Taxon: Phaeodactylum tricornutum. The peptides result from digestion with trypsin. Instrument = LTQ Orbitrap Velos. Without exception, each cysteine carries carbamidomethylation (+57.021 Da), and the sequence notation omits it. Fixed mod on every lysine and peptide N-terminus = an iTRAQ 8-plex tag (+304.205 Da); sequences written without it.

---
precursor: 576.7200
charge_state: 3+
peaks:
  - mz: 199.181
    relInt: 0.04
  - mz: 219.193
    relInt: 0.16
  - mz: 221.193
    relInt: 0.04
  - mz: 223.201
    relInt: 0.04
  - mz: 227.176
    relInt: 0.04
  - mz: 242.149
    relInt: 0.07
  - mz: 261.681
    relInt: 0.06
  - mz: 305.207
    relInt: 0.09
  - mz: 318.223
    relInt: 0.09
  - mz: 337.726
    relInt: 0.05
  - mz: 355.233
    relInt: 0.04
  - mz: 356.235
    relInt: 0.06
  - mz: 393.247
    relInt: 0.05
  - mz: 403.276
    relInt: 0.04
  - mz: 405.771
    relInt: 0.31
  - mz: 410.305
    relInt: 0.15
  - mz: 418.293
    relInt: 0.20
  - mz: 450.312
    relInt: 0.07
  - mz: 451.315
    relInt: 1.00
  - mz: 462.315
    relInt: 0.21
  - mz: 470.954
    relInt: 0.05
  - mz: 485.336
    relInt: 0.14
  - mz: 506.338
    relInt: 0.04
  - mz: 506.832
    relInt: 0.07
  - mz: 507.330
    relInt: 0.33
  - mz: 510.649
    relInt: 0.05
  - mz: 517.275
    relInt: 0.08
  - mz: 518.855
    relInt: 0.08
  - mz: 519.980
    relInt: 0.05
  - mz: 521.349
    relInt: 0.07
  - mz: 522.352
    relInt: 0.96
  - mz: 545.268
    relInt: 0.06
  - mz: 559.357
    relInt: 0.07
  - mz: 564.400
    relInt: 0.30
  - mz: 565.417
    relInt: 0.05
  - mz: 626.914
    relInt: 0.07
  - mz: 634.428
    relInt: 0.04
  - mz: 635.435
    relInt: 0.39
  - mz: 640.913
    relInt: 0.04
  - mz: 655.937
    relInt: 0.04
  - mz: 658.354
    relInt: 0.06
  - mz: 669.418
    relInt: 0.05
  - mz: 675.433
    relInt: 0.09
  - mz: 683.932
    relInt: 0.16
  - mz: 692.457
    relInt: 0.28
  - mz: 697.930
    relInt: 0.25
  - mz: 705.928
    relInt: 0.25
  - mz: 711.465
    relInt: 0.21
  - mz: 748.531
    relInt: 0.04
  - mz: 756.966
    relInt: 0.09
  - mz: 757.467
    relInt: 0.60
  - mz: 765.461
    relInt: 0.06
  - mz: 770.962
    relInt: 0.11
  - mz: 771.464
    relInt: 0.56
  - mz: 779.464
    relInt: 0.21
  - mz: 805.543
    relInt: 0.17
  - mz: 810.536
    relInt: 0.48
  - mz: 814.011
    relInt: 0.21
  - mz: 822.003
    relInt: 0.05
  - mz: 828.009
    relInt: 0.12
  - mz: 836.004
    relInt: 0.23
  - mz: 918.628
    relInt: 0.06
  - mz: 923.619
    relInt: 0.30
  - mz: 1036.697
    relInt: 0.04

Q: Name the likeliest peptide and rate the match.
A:
1. LPPVVIIQLK: 99%

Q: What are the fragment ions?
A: int(IIQ) 355.233; int(PPVV) 393.247; y4++ 403.276; b1+ 418.293; y1+ 451.315; y2+ 564.400; y9++ 655.937; y3-NH3+ 675.433; y3+ 692.457; b4+ 711.465; y4+ 805.543; b5+ 810.536; y5+ 918.628; b6+ 923.619; b7+ 1036.697